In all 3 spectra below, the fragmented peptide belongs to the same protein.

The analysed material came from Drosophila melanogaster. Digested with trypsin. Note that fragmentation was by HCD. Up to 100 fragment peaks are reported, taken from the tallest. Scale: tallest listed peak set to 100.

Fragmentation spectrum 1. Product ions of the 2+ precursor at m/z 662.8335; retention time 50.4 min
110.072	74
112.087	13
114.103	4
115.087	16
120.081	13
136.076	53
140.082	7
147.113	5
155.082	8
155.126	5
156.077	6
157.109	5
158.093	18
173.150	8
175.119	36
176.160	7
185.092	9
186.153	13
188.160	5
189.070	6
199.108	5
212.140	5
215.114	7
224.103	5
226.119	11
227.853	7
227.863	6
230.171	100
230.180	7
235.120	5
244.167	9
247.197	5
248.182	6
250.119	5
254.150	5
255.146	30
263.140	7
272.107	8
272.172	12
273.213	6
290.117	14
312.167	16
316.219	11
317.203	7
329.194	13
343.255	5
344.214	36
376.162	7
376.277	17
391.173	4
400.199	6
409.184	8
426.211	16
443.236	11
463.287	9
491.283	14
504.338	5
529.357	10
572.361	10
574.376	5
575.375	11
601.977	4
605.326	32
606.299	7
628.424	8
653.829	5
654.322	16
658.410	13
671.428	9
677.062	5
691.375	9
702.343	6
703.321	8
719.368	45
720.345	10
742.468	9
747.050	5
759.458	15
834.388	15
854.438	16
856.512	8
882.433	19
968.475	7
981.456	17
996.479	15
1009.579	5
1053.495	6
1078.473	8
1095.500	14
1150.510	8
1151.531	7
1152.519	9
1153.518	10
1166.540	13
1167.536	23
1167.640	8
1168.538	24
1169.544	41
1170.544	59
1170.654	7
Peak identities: 112.087 = imm(R-NH3); 120.081 = imm(F); 136.076 = imm(Y); 157.109 = y(1)-H2O; 158.093 = y(1)-NH3; 175.119 = y(1); 230.171 = cleaved tag; 255.146 = y(2)-NH3; 272.172 = y(2); 312.167 = y(3)-NH3; 316.219 = a(1); 329.194 = y(3); 344.214 = b(1); 376.162 = int. FNN; 409.184 = y(7)-NH3^2; 426.211 = y(4)-NH3; 443.236 = y(4); 463.287 = a(2); 491.283 = b(2); 605.326 = b(3); 606.299 = y(5); 653.829 = p-H2O^2; 654.322 = p-NH3^2; 691.375 = a(4); 702.343 = b(4)-NH3; 703.321 = y(6)-NH3; 719.368 = b(4); 720.345 = y(6); 834.388 = y(7); 854.438 = a(5); 882.433 = b(5); 968.475 = a(6); 981.456 = y(8); 996.479 = b(6); 1053.495 = b(7)
Peptide: (+229.16)-NFNNYNGPR (confident, 99%)

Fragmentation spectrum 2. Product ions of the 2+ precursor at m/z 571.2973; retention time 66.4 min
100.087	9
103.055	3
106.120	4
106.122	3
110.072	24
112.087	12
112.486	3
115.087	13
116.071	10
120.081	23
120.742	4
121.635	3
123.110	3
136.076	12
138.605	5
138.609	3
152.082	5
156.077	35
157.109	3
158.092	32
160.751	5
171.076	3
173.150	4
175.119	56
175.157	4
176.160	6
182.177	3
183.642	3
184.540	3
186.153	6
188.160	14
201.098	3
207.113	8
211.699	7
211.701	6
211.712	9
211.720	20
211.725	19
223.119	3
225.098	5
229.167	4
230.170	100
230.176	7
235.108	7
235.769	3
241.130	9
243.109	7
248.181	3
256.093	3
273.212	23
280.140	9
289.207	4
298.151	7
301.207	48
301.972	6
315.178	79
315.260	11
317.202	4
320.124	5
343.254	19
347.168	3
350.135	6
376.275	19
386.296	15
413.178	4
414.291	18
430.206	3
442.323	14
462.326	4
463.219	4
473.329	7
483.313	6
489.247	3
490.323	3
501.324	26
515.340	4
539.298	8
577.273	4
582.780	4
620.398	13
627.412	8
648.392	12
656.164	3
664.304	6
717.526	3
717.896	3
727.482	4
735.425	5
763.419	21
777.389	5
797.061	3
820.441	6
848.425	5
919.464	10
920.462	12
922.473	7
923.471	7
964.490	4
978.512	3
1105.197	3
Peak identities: 112.087 = imm(R-NH3); 120.081 = imm(F); 157.109 = y(1)-H2O; 158.092 = y(1)-NH3; 175.119 = y(1); 230.170 = cleaved tag; 273.212 = a(1); 301.207 = b(1); 315.178 = y(3)-CH4SO; 320.124 = int. FDG; 350.135 = int. SFD; 386.296 = a(2); 414.291 = b(2); 430.206 = y(4)-CH4SO; 463.219 = int. ISFD; 473.329 = a(3); 483.313 = b(3)-H2O; 501.324 = b(3); 539.298 = p-CH4SO^2; 577.273 = y(5)-CH4SO; 620.398 = a(4); 648.392 = b(4); 664.304 = y(6)-CH4SO; 735.425 = a(5); 763.419 = b(5); 777.389 = y(7)-CH4SO; 820.441 = b(6)
Peptide: (+229.16)-AISFDGM(+15.99)R (confident, 99%)

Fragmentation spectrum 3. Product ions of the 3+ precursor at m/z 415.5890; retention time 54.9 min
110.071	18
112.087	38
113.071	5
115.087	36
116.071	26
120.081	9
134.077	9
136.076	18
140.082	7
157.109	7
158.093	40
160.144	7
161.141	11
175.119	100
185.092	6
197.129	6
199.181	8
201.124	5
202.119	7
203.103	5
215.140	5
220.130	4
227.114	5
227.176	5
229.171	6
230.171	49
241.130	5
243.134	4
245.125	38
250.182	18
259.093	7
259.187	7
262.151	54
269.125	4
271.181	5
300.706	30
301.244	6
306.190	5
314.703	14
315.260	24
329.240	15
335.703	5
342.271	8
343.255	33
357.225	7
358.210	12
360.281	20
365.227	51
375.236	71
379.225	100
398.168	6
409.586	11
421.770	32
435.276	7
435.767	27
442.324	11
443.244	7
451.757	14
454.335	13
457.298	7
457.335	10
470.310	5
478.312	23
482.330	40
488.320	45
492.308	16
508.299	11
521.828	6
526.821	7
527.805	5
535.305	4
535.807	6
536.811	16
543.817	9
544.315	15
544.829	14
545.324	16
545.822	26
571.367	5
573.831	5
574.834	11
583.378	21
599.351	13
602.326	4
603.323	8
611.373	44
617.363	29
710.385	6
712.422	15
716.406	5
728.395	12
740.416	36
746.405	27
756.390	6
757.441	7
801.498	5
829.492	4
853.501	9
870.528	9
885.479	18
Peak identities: 112.087 = imm(R-NH3); 157.109 = y(1)-H2O; 158.093 = y(1)-NH3; 175.119 = y(1); 199.181 = int. LL-CO; 201.124 = int. LS; 215.140 = int. EL-CO; 227.176 = int. LL; 230.171 = cleaved tag; 243.134 = int. EL; 245.125 = y(2)-NH3; 250.182 = b(2)^2; 259.093 = int. EE; 262.151 = y(2); 306.190 = b(3)-NH3^2; 314.703 = b(3)^2; 315.260 = a(1); 343.255 = b(1); 357.225 = y(3)-H2O; 358.210 = y(3)-NH3; 375.236 = y(3); 379.225 = b(4)^2; 409.586 = p-H2O^3; 435.767 = b(5)^2; 443.244 = y(7)-NH3^2; 451.757 = y(7)^2; 470.310 = y(4)-H2O; 482.330 = b(2)-NH3; 488.320 = y(4); 492.308 = b(6)^2; 526.821 = b(7)-H2O^2; 599.351 = y(5)-H2O; 611.373 = b(3)-NH3; 617.363 = y(5); 728.395 = y(6)-H2O; 740.416 = b(4)-NH3; 746.405 = y(6); 757.441 = b(4); 853.501 = b(5)-NH3; 870.528 = b(5); 885.479 = y(7)-NH3
Peptide: (+229.16)-IREELLSR (confident, 99%)

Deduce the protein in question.
5'-3' exoribonuclease 2 homolog (Rat1, Q9VM71).

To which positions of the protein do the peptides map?
IREELLSR (136-143), AISFDGMR (689-696), NFNNYNGPR (880-888).

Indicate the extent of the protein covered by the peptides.
Covered residues: 25/908 (3%).